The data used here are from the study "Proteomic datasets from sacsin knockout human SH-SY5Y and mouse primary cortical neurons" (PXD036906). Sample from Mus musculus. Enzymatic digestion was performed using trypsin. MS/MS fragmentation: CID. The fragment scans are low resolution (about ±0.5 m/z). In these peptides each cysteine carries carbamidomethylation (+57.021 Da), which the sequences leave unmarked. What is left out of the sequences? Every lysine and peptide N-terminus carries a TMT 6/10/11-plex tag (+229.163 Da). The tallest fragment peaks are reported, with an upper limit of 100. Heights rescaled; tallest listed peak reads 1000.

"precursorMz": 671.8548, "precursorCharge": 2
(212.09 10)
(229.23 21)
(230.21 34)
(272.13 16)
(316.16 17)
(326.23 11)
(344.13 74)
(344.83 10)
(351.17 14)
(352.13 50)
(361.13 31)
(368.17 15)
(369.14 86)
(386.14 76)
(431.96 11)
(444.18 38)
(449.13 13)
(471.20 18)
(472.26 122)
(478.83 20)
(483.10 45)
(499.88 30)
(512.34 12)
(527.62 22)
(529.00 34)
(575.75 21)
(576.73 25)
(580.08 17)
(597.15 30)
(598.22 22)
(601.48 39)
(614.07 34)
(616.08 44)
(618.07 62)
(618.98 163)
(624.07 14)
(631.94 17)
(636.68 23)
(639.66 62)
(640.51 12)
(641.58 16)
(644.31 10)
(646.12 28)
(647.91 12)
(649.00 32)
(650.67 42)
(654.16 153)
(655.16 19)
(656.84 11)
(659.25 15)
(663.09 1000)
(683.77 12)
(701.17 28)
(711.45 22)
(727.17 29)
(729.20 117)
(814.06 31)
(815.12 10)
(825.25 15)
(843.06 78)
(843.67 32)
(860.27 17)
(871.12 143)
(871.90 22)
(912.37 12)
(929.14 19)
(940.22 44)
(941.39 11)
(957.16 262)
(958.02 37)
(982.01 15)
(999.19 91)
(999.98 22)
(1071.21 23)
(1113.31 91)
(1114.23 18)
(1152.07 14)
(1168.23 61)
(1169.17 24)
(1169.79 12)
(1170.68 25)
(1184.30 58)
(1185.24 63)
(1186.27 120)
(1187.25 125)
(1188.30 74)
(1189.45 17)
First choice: NQGSINNPNR, probability 0.99
Mods: only the fixed ones; Elemental formula: C51[13C]4H92N19[15N]O19; Monoisotopic mass: 1341.6952 Da; Precursor mass error: -0.1 ppm; Matched intensity: 31%; Cleavages seen: 8 of 9; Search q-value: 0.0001; Taxon: Mus musculus; Measured neutral mass: 1341.695 Da; Stretches of unproven order: P8-N9
Assigned peaks:
344.13  b1
386.14  y3
472.26  b2
483.10  y4-NH3
529.00  b3
614.07  y5
616.08  b4
701.17  a5
727.17  y6
729.20  b5
814.06  y7
815.12  y7+i
843.06  b6
871.12  y8
940.22  b7-NH3
941.39  b7-NH3+i
957.16  b7
958.02  b7+i
999.19  y9
1168.23  b9
1169.17  b9+i